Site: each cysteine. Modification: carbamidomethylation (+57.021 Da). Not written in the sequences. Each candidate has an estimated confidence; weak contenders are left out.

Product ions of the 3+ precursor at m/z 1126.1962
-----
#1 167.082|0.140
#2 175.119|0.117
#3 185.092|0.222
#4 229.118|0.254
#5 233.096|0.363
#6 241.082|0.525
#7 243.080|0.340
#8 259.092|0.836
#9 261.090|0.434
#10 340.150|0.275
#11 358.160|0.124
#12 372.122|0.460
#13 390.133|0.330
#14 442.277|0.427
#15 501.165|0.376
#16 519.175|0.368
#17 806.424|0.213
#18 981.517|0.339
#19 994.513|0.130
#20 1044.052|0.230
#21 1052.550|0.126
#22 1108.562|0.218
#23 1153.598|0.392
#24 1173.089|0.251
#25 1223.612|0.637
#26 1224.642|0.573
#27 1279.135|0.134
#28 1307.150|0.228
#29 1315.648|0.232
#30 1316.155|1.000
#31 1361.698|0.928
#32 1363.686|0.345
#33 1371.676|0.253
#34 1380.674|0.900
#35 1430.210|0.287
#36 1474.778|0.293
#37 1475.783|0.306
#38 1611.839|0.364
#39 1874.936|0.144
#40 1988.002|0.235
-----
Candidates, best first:
* EMEEVEGQTEEVIFDHLHATAFQYTPLGR - 90%
Modifications: none
Theoretical neutral mass: 3375.5718 Da
Share of listed intensity explained: 64%
Bond coverage: 13 of 28
Source protein: Mitochondrial-processing peptidase subunit beta (KK1_030138, A0A151S069)
Protein positions: 76-104
Precursor neutral mass: 3375.567 Da
Stretches of unproven order: E1-M2, V5-E6, G7-D15, F22-T25, P26-G28
Annotation:
-----
#1 167.082|0.140 ?
#2 175.119|0.117 y1
#3 185.092|0.222 ?
#4 229.118|0.254 int. EV
#5 233.096|0.363 a2
#6 241.082|0.525 int. EE-H2O
#7 243.080|0.340 b2-H2O
#8 259.092|0.836 int. EE
#9 261.090|0.434 b2
#10 340.150|0.275 int. EEV-H2O
#11 358.160|0.124 int. EEV
#12 372.122|0.460 b3-H2O
#13 390.133|0.330 b3
#14 442.277|0.427 y4
#15 501.165|0.376 b4-H2O
#16 519.175|0.368 b4
#17 806.424|0.213 y14++
#18 981.517|0.339 y8
#19 994.513|0.130 ?
#20 1044.052|0.230 ?
#21 1052.550|0.126 y9
#22 1108.562|0.218 ?
#23 1153.598|0.392 y10
#24 1173.089|0.251 ?
#25 1223.612|0.637 ?
#26 1224.642|0.573 y11
#27 1279.135|0.134 ?
#28 1307.150|0.228 y23-NH3++
#29 1315.648|0.232 y23++
#30 1316.155|1.000 ?
#31 1361.698|0.928 y12
#32 1363.686|0.345 ?
#33 1371.676|0.253 ?
#34 1380.674|0.900 ?
#35 1430.210|0.287 ?
#36 1474.778|0.293 y13
#37 1475.783|0.306 y13 iso1
#38 1611.839|0.364 y14
#39 1874.936|0.144 ?
#40 1988.002|0.235 ?
-----

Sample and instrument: Species of origin: Cajanus cajan. Experimental condition: material: leaf. The proteins were cleaved with trypsin. Measured on Q Exactive HF.